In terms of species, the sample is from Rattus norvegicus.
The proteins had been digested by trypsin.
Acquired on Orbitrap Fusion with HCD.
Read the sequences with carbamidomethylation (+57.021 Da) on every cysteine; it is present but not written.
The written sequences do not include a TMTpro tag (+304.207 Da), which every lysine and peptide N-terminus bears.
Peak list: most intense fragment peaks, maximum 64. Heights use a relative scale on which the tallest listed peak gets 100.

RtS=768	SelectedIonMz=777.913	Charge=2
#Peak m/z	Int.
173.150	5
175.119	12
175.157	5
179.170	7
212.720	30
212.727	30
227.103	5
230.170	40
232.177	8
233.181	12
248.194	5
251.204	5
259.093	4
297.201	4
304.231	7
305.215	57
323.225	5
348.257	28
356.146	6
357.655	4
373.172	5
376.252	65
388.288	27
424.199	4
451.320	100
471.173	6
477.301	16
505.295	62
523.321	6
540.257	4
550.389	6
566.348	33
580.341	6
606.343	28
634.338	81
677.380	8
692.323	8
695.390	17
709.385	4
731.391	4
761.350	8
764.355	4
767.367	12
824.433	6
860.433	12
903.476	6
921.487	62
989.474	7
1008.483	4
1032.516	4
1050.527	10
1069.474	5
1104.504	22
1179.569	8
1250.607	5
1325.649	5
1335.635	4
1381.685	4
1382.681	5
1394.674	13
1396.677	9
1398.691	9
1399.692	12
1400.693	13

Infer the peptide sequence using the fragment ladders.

The precursor at m/z 777.913, charge 2+, has a neutral mass of 1553.811 Da.

y series | from C-terminus | start H2O + H+ (19.018):
y1 451.320: +432.302 = K(+304.21)
y2 566.348: +115.028 = D
y3 695.390: +129.042 = E
y4 824.433: +129.043 = E
y5 921.487: +97.054 = P
y6 1050.527: +129.040 = E
y7 1179.569: +129.042 = E
Intact peptide (MH+) less the final y ion: 375.25 = A with the terminal +304.21

b series, read from the N-terminus, starting from a proton (1.007):
b1 376.252: +375.245 = A with the terminal +304.21
b2 505.295: +129.043 = E
b3 634.338: +129.043 = E
b4 731.391: +97.053 = P
b5 860.433: +129.042 = E
b6 989.474: +129.041 = E
b7 1104.504: +115.030 = D
The gap from the last b ion to the whole peptide (MH+, less water) is 432.30, which corresponds to K(+304.21)

The sequence assigned to this spectrum is AEEPEEDK, and its computed mass is 1553.807 Da.

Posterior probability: 99%
Identified fragments: y1 +K at 451.320; y2 +D at 566.348; y3 +E at 695.390; y4 +E at 824.433; y5 +P at 921.487; y6 +E at 1050.527; y7 +E at 1179.569; b1 +A at 376.252; b2 +E at 505.295; b3 +E at 634.338; b4 +P at 731.391; b5 +E at 860.433; b6 +E at 989.474; b7 +D at 1104.504; y3-H2O at 677.380; y5-H2O at 903.476; y6-H2O at 1032.516; a1 at 348.257; a2 at 477.301; a3 at 606.343; int. EP at 227.103; int. EE at 259.093; int. EEP at 356.146; int. PEED at 471.173; tag ion at 305.215